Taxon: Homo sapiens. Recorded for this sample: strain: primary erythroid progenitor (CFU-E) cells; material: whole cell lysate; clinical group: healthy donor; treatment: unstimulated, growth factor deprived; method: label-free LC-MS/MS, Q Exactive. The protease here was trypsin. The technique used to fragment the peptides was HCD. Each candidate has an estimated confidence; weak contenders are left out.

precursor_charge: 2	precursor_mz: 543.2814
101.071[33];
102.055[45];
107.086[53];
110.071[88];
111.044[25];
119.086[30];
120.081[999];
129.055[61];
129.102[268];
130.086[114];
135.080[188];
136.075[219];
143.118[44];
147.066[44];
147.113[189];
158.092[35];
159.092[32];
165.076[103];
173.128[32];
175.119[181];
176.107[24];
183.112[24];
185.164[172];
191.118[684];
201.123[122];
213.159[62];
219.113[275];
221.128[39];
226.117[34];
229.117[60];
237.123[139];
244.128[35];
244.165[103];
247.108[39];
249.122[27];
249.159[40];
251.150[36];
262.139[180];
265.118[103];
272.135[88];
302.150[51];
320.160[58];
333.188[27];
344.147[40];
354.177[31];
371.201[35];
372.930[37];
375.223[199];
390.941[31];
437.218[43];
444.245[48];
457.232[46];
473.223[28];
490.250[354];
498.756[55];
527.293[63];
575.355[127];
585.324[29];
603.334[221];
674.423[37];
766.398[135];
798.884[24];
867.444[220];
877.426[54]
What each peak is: y1 +K (147.113); y2 +D (262.139); y3 +L (375.223); y4 +N(deam) (490.250); y5 +I (603.334); y6 +Y (766.398); y7 +T (867.444); b2 +AF (219.113); b3 +T (320.160); y1-H2O (129.102); y1-NH3 (130.086); y2-H2O (244.128); y4-NH3 (473.223); y5-H2O (585.324); y8-H2O++ (498.756); b3-H2O (302.150); a2 (191.118); int IN(deam)-CO (201.123); int FT-CO (221.128); int IN(deam) (229.117); int TY-CO (237.123); int TY-H2O (247.108); int FT (249.122); int TY (265.118); int N(deam)LD (344.147); int IN(deam)LD (457.232); Imm-F (120.081); Imm-Y (136.075)
Possible identities:
1. AFTYIN(deam)LDK (prob. 0.99)
Chemical formula: C51H76N10O16
Error: +3.8 ppm
Backbone bonds with an ion: 7 of 8
Source protein: Transferrin receptor protein 1 (TFRC, P02786)
Order not fixed by the main ion series: A1-F2